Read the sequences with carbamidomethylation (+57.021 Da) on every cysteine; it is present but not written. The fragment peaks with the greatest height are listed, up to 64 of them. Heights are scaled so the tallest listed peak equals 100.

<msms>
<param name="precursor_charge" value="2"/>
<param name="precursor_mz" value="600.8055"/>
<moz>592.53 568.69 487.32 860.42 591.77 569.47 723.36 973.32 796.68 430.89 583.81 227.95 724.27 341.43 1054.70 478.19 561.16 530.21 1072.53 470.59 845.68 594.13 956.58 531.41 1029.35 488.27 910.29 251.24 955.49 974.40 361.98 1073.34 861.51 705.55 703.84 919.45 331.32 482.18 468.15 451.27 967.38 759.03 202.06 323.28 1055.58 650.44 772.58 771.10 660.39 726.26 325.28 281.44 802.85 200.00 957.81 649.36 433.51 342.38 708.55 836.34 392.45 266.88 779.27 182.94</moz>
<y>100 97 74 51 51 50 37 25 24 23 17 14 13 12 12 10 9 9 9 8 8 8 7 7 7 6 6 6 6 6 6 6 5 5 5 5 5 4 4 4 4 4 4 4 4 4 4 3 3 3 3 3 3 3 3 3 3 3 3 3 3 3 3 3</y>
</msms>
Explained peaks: 594.13 (y5) | 723.36 (y6) | 860.42 (y7) | 430.89 (y7^2) | 973.32 (y8) | 487.32 (y8^2) | 227.95 (b2) | 341.43 (b3) | 478.19 (b4) | 836.34 (b7) | 1054.70 (b9) | 323.28 (b3-18) | 591.77 (p-18^2) | 724.27 (y6 isotope) | 861.51 (y7 isotope) | 974.40 (y8 isotope) | 1055.58 (b9 isotope)
Candidates, best first:
- NIIHETQM[Oxidation]AK, firm
Modifications: oxidation on M8 | Elemental formula: C50H85N15O17S | Precursor error: -0.3 ppm | Explained intensity: 42% | Species: Homo sapiens | Observed mass: 1199.596 Da

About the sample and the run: The specimen is from Homo sapiens. Experimental condition: strain: MCF-7; material: cells; extract: immunoprecipitate, in-gel trypsin digest. Proteolytic enzyme: trypsin. MS2 resolution: low (0.5 m/z tolerance).